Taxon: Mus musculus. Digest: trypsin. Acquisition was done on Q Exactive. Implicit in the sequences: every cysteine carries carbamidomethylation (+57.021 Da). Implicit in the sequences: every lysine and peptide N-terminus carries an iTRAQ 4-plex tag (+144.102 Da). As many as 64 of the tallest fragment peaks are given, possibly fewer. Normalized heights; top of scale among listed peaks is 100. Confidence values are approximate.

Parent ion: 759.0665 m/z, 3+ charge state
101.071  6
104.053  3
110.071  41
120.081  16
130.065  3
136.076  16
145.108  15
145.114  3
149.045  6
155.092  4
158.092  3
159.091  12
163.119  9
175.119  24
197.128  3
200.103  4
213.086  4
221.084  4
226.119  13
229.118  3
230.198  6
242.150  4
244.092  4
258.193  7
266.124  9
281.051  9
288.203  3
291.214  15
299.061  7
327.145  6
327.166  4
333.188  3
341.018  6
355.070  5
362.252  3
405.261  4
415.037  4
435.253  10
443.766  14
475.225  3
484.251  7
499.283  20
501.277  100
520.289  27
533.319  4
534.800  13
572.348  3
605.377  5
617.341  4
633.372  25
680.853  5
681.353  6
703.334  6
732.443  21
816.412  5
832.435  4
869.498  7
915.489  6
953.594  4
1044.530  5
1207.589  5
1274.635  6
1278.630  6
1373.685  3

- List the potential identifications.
  LFN(+0.98)LVHQAYEVLSDPQTR
How sure: very high, 99%
Other contenders: nothing close

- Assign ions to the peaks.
  101.071 is imm. Q | 110.071 is imm. H | 120.081 is imm. F | 136.076 is imm. Y | 145.108 is intact tag | 158.092 is y1-NH3 | 175.119 is y1 | 200.103 is QA internal | 213.086 is DP internal | 226.119 is PQ internal | 229.118 is N(+0.98)L internal | 230.198 is a1 | 258.193 is b1 | 266.124 is HQ internal | 327.166 is PQT internal | 405.261 is b2 | 435.253 is b6^2 | 484.251 is y4-NH3 | 499.283 is b7^2 | 501.277 is y4 | 520.289 is b3 | 534.800 is b8^2 | 605.377 is a4 | 633.372 is b4 | 680.853 is b10^2 | 681.353 is b10^2 13C | 703.334 is y6 | 732.443 is b5 | 816.412 is y7 | 869.498 is b6 | 915.489 is y8 | 1044.530 is y9 | 1207.589 is y10 | 1278.630 is y11

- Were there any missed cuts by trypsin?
  Zero.

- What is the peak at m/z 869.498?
  That's b6 at m/z 869.498, in other words the first 6 residues (LFNLVH), charge 1+.

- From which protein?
  DnaJ homolog subfamily C member 11 (Dnajc11, Q5U458), residues 58 to 75.

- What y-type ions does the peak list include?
  y1, y4, y6, y7, y8, y9, y10 and y11.